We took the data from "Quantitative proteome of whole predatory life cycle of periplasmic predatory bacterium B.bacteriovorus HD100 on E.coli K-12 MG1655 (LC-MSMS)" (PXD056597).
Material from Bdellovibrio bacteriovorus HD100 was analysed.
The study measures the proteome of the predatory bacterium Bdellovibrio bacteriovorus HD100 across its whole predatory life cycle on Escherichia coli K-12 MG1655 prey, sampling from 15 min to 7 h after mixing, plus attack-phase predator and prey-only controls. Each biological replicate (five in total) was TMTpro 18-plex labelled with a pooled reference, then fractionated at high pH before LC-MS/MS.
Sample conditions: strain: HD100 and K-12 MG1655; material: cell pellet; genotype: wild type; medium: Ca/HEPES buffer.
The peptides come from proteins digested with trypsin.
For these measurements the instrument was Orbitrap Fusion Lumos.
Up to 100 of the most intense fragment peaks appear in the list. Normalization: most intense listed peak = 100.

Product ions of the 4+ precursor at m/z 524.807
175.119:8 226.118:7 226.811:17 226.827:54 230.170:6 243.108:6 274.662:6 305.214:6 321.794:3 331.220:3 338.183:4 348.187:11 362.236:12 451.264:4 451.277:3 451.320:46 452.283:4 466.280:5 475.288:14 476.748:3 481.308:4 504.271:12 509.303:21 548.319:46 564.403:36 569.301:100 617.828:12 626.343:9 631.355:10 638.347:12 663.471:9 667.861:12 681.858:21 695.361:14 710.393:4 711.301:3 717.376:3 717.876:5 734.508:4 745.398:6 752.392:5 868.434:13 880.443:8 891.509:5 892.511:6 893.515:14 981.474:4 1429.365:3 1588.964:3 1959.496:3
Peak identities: 305.214: tag ion, 451.320: y1, 564.403: y2, 569.301: b7^2, 617.828: b8^2, 663.471: y3, 681.858: b9^2, 710.393: y10-NH3^2, 717.376: b10^2, 717.876: b10^2 isotope, 734.508: y4
Peptide candidates:
#1 (+304.21)-RAQYAQDPQAVLK(+304.21), 99%
Formula: C81[13C]14H156N22[15N]4O26 | Bond coverage: 6 of 12 | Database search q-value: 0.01 | Protein's organism: Bdellovibrio bacteriovorus | Neutral mass: 2095.199 Da | Stretches of unproven order: R1-D7
Probable second peptide in the scan: (+304.21)-GFEGGQM(+15.99)PLYR/3 at m/z 525.60, with 175.119: y1, 338.183: y2, 451.264: y3, 509.303: b2, 548.319: y4, 638.347: b3, 752.392: b5, 880.443: b6